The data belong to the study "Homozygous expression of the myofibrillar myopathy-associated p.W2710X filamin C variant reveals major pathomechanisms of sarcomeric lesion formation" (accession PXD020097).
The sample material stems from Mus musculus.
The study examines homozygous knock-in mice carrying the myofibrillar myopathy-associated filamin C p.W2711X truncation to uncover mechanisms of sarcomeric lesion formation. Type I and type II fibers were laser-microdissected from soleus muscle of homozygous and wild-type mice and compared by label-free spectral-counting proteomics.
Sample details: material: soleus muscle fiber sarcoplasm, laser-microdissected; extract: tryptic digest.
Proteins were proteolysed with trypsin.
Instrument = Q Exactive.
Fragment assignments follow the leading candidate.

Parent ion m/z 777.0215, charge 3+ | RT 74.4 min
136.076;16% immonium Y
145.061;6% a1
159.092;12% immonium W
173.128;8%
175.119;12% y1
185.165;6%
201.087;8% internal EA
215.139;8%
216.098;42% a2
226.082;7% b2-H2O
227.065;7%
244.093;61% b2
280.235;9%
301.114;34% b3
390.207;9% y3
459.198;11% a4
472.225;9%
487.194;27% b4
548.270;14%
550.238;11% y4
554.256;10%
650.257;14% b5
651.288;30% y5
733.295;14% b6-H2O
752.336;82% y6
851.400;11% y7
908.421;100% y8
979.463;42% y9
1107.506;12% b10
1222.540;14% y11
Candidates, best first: {"[+57.0215]-DAGWYTVSAVNEAGVTTC[+57.0215]NTR": "favoured"}
Observed mass: 2328.043 Da